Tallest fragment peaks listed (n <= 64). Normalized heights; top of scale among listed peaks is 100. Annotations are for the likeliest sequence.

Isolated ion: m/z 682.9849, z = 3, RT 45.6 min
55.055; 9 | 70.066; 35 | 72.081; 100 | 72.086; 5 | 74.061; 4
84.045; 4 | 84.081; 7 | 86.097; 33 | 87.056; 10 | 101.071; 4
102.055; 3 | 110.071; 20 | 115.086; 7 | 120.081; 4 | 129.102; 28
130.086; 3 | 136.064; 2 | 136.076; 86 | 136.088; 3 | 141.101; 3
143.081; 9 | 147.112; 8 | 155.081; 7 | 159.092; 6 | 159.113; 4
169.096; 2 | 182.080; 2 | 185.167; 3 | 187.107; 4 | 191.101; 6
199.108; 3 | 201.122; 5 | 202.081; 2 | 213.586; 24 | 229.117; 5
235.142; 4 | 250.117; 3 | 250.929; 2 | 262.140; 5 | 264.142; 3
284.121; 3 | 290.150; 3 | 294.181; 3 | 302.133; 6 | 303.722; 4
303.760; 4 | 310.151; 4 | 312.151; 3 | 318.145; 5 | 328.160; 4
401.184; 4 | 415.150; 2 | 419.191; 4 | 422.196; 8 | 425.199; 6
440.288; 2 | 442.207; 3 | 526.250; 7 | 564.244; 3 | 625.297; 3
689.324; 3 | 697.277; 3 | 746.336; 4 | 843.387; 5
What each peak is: 147.112 (y1+ +K); 74.061 (y1++); 262.140 (y2+ +D); 425.199 (y3+ +Y); 526.250 (y4+ +T); 689.324 (y5+ +Y); 746.336 (y6+ +G); 843.387 (y7+ +P); 422.196 (y7++); 143.081 (b2+ +AA); 442.207 (b5+ +NGQ); 129.102 (y1-H2O+); 130.086 (y1-NH3+); 115.086 (a2+); 141.101 (AP-CO internal); 155.081 (PG internal); 169.096 (AP internal); 201.122 (LS internal); 202.081 (SN internal); 229.117 (DL internal); 318.145 (PGY internal); 419.191 (PGYT internal); 70.066 (immonium P); 72.081 (immonium V); 84.045 (immonium Q-NH3); 84.081 (immonium K-NH3); 86.097 (immonium L/I); 87.056 (immonium N); 101.071 (immonium Q); 136.076 (immonium Y)
Peptide candidates:
1. AANGQDLSNYVAPGYTYDK, probability 0.99
Modifications: none | Calculated mass: 2045.9330 Da | Precursor mass error: -0.1 ppm | Explained intensity: 72% | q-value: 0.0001

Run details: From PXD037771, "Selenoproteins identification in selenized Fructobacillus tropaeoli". The sample originates from Fructobacillus tropaeoli. The digestion used trypsin. The mass spectrometer used was Q Exactive HF, with HCD as the fragmentation method.